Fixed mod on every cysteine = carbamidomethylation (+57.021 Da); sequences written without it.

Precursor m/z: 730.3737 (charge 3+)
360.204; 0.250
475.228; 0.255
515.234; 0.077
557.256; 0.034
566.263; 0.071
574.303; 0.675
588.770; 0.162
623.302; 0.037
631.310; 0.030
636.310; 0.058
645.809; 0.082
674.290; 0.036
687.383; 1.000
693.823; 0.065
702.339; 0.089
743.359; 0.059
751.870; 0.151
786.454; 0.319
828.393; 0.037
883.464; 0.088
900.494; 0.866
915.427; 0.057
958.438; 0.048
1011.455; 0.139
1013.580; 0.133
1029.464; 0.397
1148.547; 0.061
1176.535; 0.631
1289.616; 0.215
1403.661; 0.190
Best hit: SSSLQSHTSNFLNVLVDANR (firm)
Mods: none; Chemical formula: C92H149N29O33; Intensity explained: 95%; Bonds covered: 10 of 19; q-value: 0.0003; Organism: Arabidopsis thaliana; Observed mass: 2188.099 Da; Stretches of unproven order: S1-T8, A18-R20
Interpreted peaks: {"360.204": "y3", "475.228": "y4", "515.234": "b10²⁺", "574.303": "y5", "588.770": "b11²⁺", "636.310": "b12-H2O²⁺", "687.383": "y6", "693.823": "b13-NH3²⁺", "702.339": "b13²⁺", "743.359": "b14-NH3²⁺", "751.870": "b14²⁺", "786.454": "y7", "828.393": "b8", "883.464": "y8-NH3", "900.494": "y8", "915.427": "b9", "1011.455": "b10-H2O", "1013.580": "y9", "1029.464": "b10", "1148.547": "a11", "1176.535": "b11", "1289.616": "b12", "1403.661": "b13"}

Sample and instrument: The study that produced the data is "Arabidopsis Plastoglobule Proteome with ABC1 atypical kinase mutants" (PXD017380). Origin (species): Arabidopsis thaliana. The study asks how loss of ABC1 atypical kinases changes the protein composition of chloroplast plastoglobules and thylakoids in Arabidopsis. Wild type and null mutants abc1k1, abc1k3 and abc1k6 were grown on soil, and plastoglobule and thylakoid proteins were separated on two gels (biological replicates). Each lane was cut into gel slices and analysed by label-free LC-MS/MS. Conditions of this sample: strain: Col-0; time: 2.5 weeks growth; medium: soil, 16 hour photoperiod. Digestion enzyme: trypsin. Instrument | Q Exactive.